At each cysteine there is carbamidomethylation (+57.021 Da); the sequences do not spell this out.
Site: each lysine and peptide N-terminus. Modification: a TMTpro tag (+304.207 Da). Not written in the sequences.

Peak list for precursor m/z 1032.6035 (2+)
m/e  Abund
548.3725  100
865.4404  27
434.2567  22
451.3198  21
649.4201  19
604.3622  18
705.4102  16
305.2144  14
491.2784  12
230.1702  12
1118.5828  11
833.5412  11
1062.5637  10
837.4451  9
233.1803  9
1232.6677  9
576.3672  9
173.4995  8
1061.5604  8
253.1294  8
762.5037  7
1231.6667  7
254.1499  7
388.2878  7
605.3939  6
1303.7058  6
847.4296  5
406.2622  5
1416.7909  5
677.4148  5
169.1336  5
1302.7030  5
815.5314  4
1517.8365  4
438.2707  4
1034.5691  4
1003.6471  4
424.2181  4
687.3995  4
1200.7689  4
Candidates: {"EGLTCPVGIALTPK": 0.99}
Modified residues: only the fixed ones; Calculated monoisotopic mass: 2063.1946 Da; Error: -1.0 ppm; Explained intensity: 81%; Organism: Rattus norvegicus; Stretches of unproven order: P6-V7
Assigned peaks: 254.1499 [internal-PVG], 305.2144 [cleaved tag], 406.2622 [a1], 434.2567 [b1], 438.2707 [internal-PVGIA], 451.3198 [y1], 491.2784 [b2], 548.3725 [y2], 576.3672 [a3], 604.3622 [b3], 649.4201 [y3], 677.4148 [a4], 687.3995 [b4-H2O], 705.4102 [b4], 762.5037 [y4], 815.5314 [y5-H2O], 833.5412 [y5], 837.4451 [a5], 847.4296 [b5-H2O], 865.4404 [b5], 1003.6471 [y7], 1061.5604 [b7], 1118.5828 [b8], 1231.6667 [b9], 1232.6677 [b9 iso1], 1302.7030 [b10], 1303.7058 [b10 iso1]

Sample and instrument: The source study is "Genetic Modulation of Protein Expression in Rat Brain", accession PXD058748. The specimen is from Rattus norvegicus. Recorded for this sample: material: whole brain. Digest: trypsin. Precursors were fragmented using HCD; instrument: Orbitrap Fusion.